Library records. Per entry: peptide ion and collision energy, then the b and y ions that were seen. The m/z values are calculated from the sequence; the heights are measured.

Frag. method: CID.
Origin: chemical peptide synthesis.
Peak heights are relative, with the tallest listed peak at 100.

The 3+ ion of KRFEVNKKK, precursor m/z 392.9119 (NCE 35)
(515.811 100) = b8++; (524.817 100) = y8++; (308.711 67) = y5++; (517.346 42) = y4; (275.208 25) = y2
(451.764 25) = b7++; (561.314 25) = b4; (147.113 17) = y1; (373.232 17) = y6++; (330.695 8) = b5++

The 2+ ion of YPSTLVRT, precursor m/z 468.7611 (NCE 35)
(387.229 100) = y7++; (676.399 71) = y6; (261.123 31) = b2; (409.232 28) = b7++; (488.319 21) = y4
(375.235 19) = y3; (589.367 19) = y5; (773.452 14) = y7; (276.167 7) = y2; (348.155 5) = b3
(449.203 3) = b4; (562.287 3) = b5; (817.457 3) = b7; (244.663 2) = y4++; (338.703 2) = y6++
(661.356 2) = b6

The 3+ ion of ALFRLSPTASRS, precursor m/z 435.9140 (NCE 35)
(309.664 100) = y6++; (561.307 93) = y10++; (688.414 68) = b6; (344.711 57) = b6++; (420.220 57) = y4
(301.195 39) = b5++; (600.846 32) = b11++; (618.321 32) = y6; (185.128 29) = b2; (349.183 14) = y3
(601.382 14) = b5; (479.279 11) = b9++; (521.268 11) = y5; (353.180 7) = y7++; (393.237 7) = b7++
(443.761 4) = b8++; (488.298 4) = b4

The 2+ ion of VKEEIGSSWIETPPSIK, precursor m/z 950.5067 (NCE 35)
(541.334 100) = y5; (1301.674 94) = y12; (1359.679 85) = b12; (642.382 44) = y6; (1258.631 32) = b11
(884.509 29) = y8; (771.425 28) = y7; (1070.588 27) = y9; (1157.620 26) = y10; (1244.652 26) = y11
(1414.758 23) = y13; (599.340 21) = b5; (1129.589 21) = b10; (1672.843 18) = y15; (1016.505 14) = b9
(830.425 12) = b8; (743.393 11) = b7; (444.282 10) = y4; (772.404 10) = y14++; (1543.800 10) = y14
(900.973 8) = y16++; (656.361 7) = b6; (357.213 5) = b3; (415.716 4) = b8++; (486.256 4) = b4
(877.454 4) = b16++; (820.912 3) = b15++; (1456.732 3) = b13; (1753.901 3) = b16; (347.229 2) = y3
(1640.817 2) = b15; (629.819 1) = b11++; (707.882 1) = y13++; (728.870 1) = b13++; (836.925 1) = y15++

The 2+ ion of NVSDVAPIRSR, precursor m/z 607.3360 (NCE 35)
(399.751 100) = y7++; (314.698 15) = y5++; (628.389 13) = y5; (500.780 10) = y9++; (350.217 9) = y6++
(699.426 8) = y6; (416.178 5) = b4; (457.264 5) = y8++; (586.283 5) = b6; (214.119 4) = b2
(550.315 4) = y10++; (798.494 4) = y7; (1000.553 4) = y9; (262.151 3) = y2; (515.246 3) = b5
(683.336 3) = b7; (1039.553 3) = b10; (952.521 2) = b9; (913.521 1) = y8

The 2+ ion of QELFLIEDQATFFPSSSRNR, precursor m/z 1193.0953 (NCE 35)
(699.350 100) = y12++; (1129.066 53) = y19++; (1397.692 47) = y12; (1064.545 45) = y18++; (1097.549 22) = y9
(756.863 20) = y13++; (988.499 15) = b8; (803.412 10) = y7; (1008.003 10) = y17++; (744.429 8) = b6
(934.469 8) = y16++; (1049.018 8) = b18++; (873.472 7) = b7; (950.480 7) = y8; (821.384 5) = y14++
(1106.039 5) = b19++; (1512.719 5) = y13; (532.295 3) = y4; (619.327 3) = y5; (631.345 3) = b5
(1116.557 3) = b9; (1269.633 3) = y11; (518.261 2) = b4; (877.926 2) = y15++

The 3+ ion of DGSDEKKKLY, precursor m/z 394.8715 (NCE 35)
(534.290 100) = y9++; (340.229 61) = y5++; (505.779 41) = y8++; (404.750 29) = y6++; (375.115 22) = b4
(501.267 17) = b9++; (462.263 10) = y7++; (173.056 7) = b2; (182.081 7) = y1; (316.630 5) = b6++
(504.157 5) = b5; (551.355 5) = y4; (380.677 2) = b7++; (423.260 2) = y3